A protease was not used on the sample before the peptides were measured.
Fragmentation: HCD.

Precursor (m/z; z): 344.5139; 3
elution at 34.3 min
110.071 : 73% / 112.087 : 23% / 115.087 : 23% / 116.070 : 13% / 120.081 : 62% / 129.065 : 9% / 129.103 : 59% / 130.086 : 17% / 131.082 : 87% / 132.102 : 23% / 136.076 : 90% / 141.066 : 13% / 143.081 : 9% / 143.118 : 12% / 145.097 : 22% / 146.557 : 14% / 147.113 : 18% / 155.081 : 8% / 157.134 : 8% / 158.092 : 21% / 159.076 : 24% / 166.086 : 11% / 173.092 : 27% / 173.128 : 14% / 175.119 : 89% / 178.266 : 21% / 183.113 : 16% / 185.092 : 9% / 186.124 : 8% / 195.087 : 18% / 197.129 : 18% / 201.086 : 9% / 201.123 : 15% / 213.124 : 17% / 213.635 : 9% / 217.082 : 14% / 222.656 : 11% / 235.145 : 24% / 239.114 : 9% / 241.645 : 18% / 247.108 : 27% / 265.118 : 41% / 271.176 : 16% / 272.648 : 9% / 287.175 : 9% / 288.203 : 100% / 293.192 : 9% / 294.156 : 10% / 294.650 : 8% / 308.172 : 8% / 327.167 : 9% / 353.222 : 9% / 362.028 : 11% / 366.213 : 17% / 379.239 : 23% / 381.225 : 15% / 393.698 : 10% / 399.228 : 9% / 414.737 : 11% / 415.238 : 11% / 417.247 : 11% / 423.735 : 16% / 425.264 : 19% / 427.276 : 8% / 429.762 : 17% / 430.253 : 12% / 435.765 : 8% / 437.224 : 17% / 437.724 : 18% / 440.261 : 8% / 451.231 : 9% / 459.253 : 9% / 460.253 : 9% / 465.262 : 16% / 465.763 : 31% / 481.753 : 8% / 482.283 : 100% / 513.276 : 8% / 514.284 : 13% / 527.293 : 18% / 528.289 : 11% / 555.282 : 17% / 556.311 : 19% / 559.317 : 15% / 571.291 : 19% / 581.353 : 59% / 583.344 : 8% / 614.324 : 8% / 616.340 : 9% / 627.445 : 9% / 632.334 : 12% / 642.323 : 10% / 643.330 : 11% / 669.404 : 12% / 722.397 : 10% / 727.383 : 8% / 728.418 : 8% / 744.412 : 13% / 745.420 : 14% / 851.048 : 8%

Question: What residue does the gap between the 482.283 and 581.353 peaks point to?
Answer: The observed gap, 99.070, agrees with the residue mass of valine (V), 99.068.

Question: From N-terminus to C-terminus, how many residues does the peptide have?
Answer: 9 residues long.

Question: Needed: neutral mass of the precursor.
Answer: 1030.520 Da, i.e. (m/z − 1.00728) × 3.

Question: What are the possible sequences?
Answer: SAEYVGHLR, probability 0.99

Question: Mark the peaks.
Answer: 482.283 = y4+, 288.203 = y2+, 136.076 = immonium Y, 175.119 = y1+, 131.082 = a2+, 110.071 = immonium H, 581.353 = y5+, 159.076 = b2+, 112.087 = immonium R-NH3, 158.092 = y1-NH3+, 425.264 = y3+, 241.645 = y4++, 271.176 = y2-NH3+, 465.262 = y4-NH3+, 141.066 = b2-H2O+, 744.412 = y6+, 294.156 = VGH internal, 727.383 = y6-NH3+, 308.172 = GHL internal

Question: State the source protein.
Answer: Protein deacetylase HDAC6 (HDAC6, Q9UBN7), residues 541 to 549.

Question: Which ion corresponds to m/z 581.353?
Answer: At m/z 581.353: y5+, corresponding to the last 5 residues (VGHLR), charge 1+.

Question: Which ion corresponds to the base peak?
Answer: That's y4+ at m/z 482.283, in other words the last 4 residues (GHLR), charge 1+.